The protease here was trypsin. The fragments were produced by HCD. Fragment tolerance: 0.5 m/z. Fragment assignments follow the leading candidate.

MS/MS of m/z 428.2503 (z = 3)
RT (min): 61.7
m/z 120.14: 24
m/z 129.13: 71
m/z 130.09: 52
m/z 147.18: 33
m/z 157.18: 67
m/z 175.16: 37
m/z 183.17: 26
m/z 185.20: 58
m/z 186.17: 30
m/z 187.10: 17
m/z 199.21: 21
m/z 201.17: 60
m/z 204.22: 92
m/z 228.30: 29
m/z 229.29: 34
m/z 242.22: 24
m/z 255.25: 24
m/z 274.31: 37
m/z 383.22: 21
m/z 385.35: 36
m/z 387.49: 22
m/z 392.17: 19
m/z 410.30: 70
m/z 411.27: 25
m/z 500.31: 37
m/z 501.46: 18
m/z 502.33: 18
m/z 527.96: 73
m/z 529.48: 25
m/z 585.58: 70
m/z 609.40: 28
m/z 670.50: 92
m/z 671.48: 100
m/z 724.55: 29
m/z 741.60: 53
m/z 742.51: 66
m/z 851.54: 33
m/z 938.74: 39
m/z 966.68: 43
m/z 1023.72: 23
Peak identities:
147.18	y1 +K
204.22	y2 +G
527.96	y9^2+
585.58	y10^2+ +D
229.29	b2 +ID
228.30	b4^2+ +LI
129.13	y1-H2O
201.17	a2
Assignment: IDLIRPELEGK
Chance of being right: 90%
Alternative assignments: -
Modified residues: none
Chemical formula: C57H99N15O18
Monoisotopic mass: 1281.7293 Da
Precursor error: -0.1 ppm
Explained intensity: 28%
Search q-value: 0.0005
Species: Deinococcus radiodurans
Measured neutral mass: 1281.729 Da